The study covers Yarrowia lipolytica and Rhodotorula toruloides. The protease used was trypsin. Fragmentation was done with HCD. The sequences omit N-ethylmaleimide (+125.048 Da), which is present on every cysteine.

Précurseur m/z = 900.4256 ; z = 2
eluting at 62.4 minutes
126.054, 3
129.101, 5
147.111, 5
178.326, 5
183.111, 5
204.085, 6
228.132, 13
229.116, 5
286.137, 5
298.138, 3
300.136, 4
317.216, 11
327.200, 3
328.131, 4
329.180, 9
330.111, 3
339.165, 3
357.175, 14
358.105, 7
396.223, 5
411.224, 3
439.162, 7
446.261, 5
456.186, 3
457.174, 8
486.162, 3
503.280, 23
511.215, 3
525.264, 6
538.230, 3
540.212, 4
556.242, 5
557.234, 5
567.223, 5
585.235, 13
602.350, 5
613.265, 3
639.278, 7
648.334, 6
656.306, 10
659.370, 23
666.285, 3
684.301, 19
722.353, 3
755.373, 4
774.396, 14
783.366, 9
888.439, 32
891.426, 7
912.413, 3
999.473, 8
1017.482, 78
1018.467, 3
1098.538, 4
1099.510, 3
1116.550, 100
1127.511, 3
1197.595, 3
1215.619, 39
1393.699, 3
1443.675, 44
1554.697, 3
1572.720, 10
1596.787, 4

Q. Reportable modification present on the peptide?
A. The answer is no.

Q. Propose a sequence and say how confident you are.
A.
#1 AGVECVVENDGVGEGLK - very high, 99%

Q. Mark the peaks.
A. 129.101 y1-H2O+, 147.111 y1+, 228.132 b3+, 229.116 int. VE, 286.137 int. GVE, 300.136 int. CV-CO, 317.216 y3+, 328.131 int. CV, 329.180 a4+, 330.111 int. EC-CO, 339.165 b4-H2O+, 357.175 b4+, 358.105 int. EC, 439.162 int. VEC-H2O, 446.261 y4+, 457.174 int. VEC, 503.280 y5+, 556.242 int. VECV, 557.234 a5+, 567.223 b5-H2O+, 585.235 b5+, 602.350 y6+, 656.306 a6+, 659.370 y7+, 666.285 b6-H2O+, 684.301 b6+, 755.373 a7+, 774.396 y8+, 783.366 b7+, 888.439 y9+, 891.426 precursor-H2O++, 912.413 b8+, 999.473 y10-H2O+, 1017.482 y10+, 1098.538 y11-H2O+, 1116.550 y11+, 1197.595 y12-H2O+, 1215.619 y12+, 1443.675 y13+, 1554.697 y14-H2O+, 1572.720 y14+

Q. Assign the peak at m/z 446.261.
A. m/z 446.261 is assigned as y4+, that is, the last 4 residues (EGLK), charge 1+.